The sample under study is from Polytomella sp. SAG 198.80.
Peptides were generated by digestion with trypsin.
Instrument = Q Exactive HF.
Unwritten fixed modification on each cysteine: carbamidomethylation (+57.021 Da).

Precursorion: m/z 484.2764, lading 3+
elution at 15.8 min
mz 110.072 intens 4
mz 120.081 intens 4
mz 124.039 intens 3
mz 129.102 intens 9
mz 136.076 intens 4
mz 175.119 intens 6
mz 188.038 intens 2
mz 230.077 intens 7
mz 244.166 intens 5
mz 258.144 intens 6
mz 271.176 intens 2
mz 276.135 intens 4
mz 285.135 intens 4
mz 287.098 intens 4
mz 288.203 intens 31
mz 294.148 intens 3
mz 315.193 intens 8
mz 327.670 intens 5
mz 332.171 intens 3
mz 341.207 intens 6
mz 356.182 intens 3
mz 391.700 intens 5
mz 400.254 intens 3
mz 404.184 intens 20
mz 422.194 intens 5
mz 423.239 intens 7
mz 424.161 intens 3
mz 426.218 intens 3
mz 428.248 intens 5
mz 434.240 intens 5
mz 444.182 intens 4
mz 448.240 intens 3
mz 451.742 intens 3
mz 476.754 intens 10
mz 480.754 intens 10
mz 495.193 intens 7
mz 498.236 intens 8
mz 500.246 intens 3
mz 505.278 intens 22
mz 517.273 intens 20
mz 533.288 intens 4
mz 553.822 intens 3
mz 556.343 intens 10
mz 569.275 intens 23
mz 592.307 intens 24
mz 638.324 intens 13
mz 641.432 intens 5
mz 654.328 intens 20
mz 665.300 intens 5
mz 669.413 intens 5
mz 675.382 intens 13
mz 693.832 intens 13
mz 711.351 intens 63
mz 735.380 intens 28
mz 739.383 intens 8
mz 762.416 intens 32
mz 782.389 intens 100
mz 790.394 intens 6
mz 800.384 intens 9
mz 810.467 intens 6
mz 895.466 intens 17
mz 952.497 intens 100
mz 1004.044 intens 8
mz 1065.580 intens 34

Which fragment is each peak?
y1 +R 175.12; y2 +L 288.20; y4 +ND 517.27; y5 +H 654.33; y5^2 327.67; y6 +G 711.35; y6^2 356.18; y7 +A 782.39; y7^2 391.70; y8 +I 895.47; y8^2 448.24; y9 +G 952.50; y9^2 476.75; y10 +L 1065.58; y10^2 533.29; b6 556.34; y2-NH3 271.18; y4-NH3 500.25; internal ND 230.08; internal SGL 258.14; internal GHND 424.16; Imm-H 110.07

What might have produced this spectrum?
KSGLLGIAGHNDLR [99%]